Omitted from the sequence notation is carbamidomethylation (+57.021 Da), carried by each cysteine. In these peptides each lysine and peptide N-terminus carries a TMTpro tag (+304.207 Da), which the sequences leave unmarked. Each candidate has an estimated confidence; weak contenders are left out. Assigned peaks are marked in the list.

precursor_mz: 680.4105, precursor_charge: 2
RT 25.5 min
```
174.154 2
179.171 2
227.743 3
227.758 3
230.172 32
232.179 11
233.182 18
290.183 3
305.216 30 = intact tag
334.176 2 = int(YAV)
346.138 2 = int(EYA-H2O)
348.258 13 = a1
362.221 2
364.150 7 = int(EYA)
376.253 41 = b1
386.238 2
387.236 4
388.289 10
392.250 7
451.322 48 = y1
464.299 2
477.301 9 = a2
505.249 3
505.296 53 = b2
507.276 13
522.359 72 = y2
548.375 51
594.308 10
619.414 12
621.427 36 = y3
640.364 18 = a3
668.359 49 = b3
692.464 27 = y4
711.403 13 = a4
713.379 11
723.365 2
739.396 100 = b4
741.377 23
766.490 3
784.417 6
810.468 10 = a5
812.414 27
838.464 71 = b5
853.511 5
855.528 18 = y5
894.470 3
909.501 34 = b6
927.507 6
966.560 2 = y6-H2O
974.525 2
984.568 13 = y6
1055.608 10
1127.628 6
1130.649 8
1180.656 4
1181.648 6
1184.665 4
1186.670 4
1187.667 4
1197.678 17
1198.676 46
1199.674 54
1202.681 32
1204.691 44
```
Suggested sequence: AEYAVAK (0.99)
Mods: only the fixed ones; Chemical formula: C50[13C]14H104N10[15N]4O17; Precursor mass error: +0.7 ppm; Share of listed intensity explained: 56%; Cleavages seen: 6 of 6; Species: Homo sapiens

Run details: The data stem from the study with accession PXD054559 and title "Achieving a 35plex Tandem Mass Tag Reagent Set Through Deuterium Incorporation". Species: Homo sapiens. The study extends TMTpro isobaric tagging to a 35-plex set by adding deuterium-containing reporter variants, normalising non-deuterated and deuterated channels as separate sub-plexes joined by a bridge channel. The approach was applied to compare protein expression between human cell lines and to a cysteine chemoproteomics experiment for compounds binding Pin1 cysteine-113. Conditions of this sample: material: cells. Digestion enzyme: trypsin. Precursor fragmentation: HCD.